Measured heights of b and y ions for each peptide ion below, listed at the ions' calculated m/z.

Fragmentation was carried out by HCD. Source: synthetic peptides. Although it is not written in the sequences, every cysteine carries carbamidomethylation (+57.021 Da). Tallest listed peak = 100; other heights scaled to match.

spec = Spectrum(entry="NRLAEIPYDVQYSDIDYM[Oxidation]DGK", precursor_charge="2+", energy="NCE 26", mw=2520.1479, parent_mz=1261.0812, ions={
    204.134: (17, "y2"),
    319.161: (14, "y3"),
    466.197: (14, "y4"),
    584.315: (40, "b5"),
    629.260: (43, "y5"),
    697.399: (100, "b6"),
    744.287: (12, "y6"),
    857.371: (16, "y7"),
    1072.542: (53, "b9"),
    1159.518: (16, "b19 2+"),
    1171.611: (14, "b10"),
    1299.669: (12, "b11"),
    1449.620: (18, "y12"),
    1664.792: (28, "b14"),
    1777.875: (11, "b15"),
    1824.763: (41, "y15"),
    1892.902: (31, "b16")
})

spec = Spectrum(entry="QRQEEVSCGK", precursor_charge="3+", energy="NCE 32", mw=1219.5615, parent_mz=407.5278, ions={
    147.113: (10, "y1"),
    204.134: (32, "y2"),
    364.165: (24, "y3"),
    451.197: (100, "y4"),
    542.268: (24, "b4"),
    550.265: (39, "y5"),
    671.311: (21, "b5")
})

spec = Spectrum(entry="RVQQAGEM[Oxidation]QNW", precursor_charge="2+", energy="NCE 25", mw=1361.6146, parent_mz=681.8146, ions={
    205.097: (30, "y1"),
    256.177: (20, "b2"),
    319.140: (53, "y2"),
    384.235: (54, "b3"),
    447.199: (19, "y3"),
    458.719: (22, "b8 2+"),
    512.294: (62, "b4"),
    522.748: (25, "b9 2+"),
    579.770: (88, "b10 2+"),
    583.331: (100, "b5"),
    594.234: (20, "y4"),
    640.353: (25, "b6"),
    723.277: (3, "y5"),
    769.395: (82, "b7"),
    780.298: (14, "y6"),
    851.335: (17, "y7"),
    916.431: (80, "b8"),
    979.394: (14, "y8"),
    1044.489: (90, "b9"),
    1107.452: (7, "y9"),
    1158.532: (45, "b10")
})

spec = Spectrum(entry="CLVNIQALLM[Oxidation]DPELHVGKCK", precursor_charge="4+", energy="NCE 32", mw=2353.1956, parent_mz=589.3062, ions={
    147.113: (6, "y1"),
    274.122: (29, "b2"),
    307.143: (21, "y2"),
    364.697: (38, "y6 2+"),
    373.190: (24, "b3"),
    421.239: (5, "y7 2+"),
    435.238: (3, "y3"),
    443.881: (4, "y11 3+"),
    481.576: (13, "y12 3+"),
    487.233: (90, "b4"),
    492.260: (30, "y4"),
    519.271: (5, "y13 3+"),
    534.287: (100, "y9 2+"),
    591.328: (20, "y5"),
    591.800: (33, "y10 2+"),
    600.317: (42, "b5"),
    665.318: (96, "y11 2+"),
    721.860: (97, "y12 2+"),
    728.376: (33, "b6"),
    728.387: (33, "y6"),
    778.402: (34, "y13 2+"),
    799.413: (32, "b7"),
    813.921: (42, "y14 2+"),
    841.471: (11, "y7"),
    877.950: (2, "y15 2+"),
    912.497: (8, "b8"),
    970.514: (3, "y8"),
    1067.567: (43, "y9"),
    1182.594: (16, "y10"),
    1329.629: (5, "y11")
})

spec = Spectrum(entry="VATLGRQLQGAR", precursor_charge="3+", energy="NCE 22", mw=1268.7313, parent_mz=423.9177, ions={
    171.113: (14, "b2"),
    175.119: (1, "y1"),
    216.122: (1, "y4 2+"),
    246.156: (1, "y2"),
    272.160: (4, "b3"),
    272.664: (1, "y5 2+"),
    303.178: (2, "y3"),
    363.716: (1, "b7 2+"),
    414.744: (1, "y7 2+"),
    420.259: (1, "b8 2+"),
    431.236: (2, "y4"),
    443.254: (28, "y8 2+"),
    499.796: (19, "y9 2+"),
    544.320: (1, "y5"),
    550.320: (100, "y10 2+"),
    585.839: (41, "y11 2+"),
    672.379: (1, "y6"),
    726.426: (1, "b7"),
    839.510: (1, "b8")
})

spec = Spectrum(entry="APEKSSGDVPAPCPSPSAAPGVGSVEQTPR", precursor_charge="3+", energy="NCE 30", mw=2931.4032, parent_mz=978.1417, ions={
    169.097: (8, "b2"),
    175.119: (8, "y1"),
    272.172: (15, "y2"),
    298.140: (3, "b3"),
    501.278: (7, "y4"),
    563.796: (30, "y11 2+"),
    599.315: (5, "y12 2+"),
    600.299: (3, "b6"),
    630.321: (4, "y5"),
    726.876: (10, "y15 2+"),
    729.389: (4, "y6"),
    772.347: (5, "b8"),
    816.421: (8, "y7"),
    818.918: (14, "y17 2+"),
    871.416: (20, "b9"),
    873.442: (30, "y8"),
    947.460: (15, "y19 2+"),
    968.468: (6, "b10"),
    1029.532: (13, "y10"),
    1031.505: (11, "y21 2+"),
    1039.505: (21, "b11"),
    1126.585: (100, "y11"),
    1138.552: (5, "y23 2+"),
    1197.622: (18, "y12"),
    1268.659: (8, "y13"),
    1296.589: (10, "b13"),
    1355.691: (7, "y14"),
    1452.744: (23, "y15"),
    1480.674: (7, "b15"),
    1539.776: (4, "y16"),
    1636.829: (12, "y17")
})

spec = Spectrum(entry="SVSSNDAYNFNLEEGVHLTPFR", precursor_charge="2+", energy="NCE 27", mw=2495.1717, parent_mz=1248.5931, ions={
    175.119: (15, "y1"),
    187.108: (5, "b2"),
    419.240: (100, "y3"),
    520.288: (65, "y4"),
    590.242: (8, "b6"),
    633.372: (27, "y5"),
    661.279: (10, "b7"),
    770.431: (80, "y6"),
    824.342: (5, "b8"),
    836.926: (6, "y14 2+"),
    869.499: (7, "y7"),
    918.457: (7, "y15 2+"),
    926.521: (43, "y8"),
    938.385: (9, "b9"),
    953.976: (31, "y16 2+"),
    1011.489: (10, "y17 2+"),
    1055.563: (29, "y9"),
    1085.453: (16, "b10"),
    1112.027: (17, "y19 2+"),
    1155.543: (63, "y20 2+"),
    1184.606: (41, "y10"),
    1199.496: (7, "b11"),
    1297.690: (27, "y11"),
    1312.580: (8, "b12"),
    1411.733: (49, "y12"),
    1441.623: (6, "b13"),
    1558.801: (27, "y13"),
    1672.844: (52, "y14"),
    1726.755: (5, "b16"),
    1835.907: (20, "y15"),
    1863.814: (10, "b17"),
    1906.945: (6, "y16"),
    1976.898: (19, "b18")
})

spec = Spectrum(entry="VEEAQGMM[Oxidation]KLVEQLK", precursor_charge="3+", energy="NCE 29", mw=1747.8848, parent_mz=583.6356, ions={
    147.113: (11, "y1"),
    229.118: (61, "b2"),
    260.197: (8, "y2"),
    358.161: (7, "b3"),
    388.255: (7, "y3"),
    429.198: (1, "b4"),
    429.276: (2, "y7 2+"),
    502.794: (2, "y8 2+"),
    517.298: (13, "y4"),
    568.314: (1, "y9 2+"),
    596.825: (20, "y10 2+"),
    616.366: (13, "y5"),
    660.854: (13, "y11 2+"),
    696.373: (34, "y12 2+"),
    760.894: (100, "y13 2+"),
    825.415: (61, "y14 2+"),
    857.545: (4, "y7"),
    1004.581: (4, "y8"),
    1133.533: (4, "b10"),
    1192.643: (7, "y10")
})

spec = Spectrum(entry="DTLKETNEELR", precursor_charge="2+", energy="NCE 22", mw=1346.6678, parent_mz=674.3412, ions={
    175.119: (15, "y1"),
    217.082: (14, "b2"),
    288.203: (55, "y2"),
    330.166: (10, "b3"),
    417.246: (13, "y3"),
    458.261: (13, "b4"),
    509.762: (79, "y8 2+"),
    546.288: (5, "y4"),
    566.304: (62, "y9 2+"),
    587.304: (29, "b5"),
    616.828: (100, "y10 2+"),
    660.331: (15, "y5"),
    688.351: (8, "b6"),
    761.379: (52, "y6"),
    802.394: (3, "b7"),
    890.421: (100, "y7"),
    931.437: (4, "b8"),
    1018.516: (28, "y8"),
    1060.479: (24, "b9"),
    1131.600: (5, "y9"),
    1173.563: (5, "b10")
})